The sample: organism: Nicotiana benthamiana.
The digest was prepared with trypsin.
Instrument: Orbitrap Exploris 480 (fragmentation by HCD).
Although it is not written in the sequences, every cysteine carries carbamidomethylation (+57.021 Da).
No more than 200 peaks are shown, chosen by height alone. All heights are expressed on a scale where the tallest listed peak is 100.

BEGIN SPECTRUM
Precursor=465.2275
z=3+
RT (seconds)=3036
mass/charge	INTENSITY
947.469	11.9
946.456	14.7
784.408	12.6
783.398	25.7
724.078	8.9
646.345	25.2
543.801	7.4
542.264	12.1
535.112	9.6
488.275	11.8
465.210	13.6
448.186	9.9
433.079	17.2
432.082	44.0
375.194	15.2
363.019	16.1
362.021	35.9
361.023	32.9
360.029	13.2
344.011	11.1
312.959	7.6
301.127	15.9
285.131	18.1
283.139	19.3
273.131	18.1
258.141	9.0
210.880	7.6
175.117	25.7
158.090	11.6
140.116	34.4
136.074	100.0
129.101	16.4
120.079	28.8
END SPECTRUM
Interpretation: YFHYHGTIAER [very high]
Chemical formula: C65H88N18O17
Theoretical neutral mass: 1392.6575 Da
Error: +2.3 ppm
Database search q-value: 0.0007
Assignments: imm F 120.08, imm Y 136.07, y1-NH3 158.09, y1 175.12, int HY-CO 273.13, a2 283.14, int FH 285.13, int HY 301.13, y3 375.19, y4 488.28, y9^2 542.26, y6 646.35, y7 783.40, y7 iso1 784.41, y8 946.46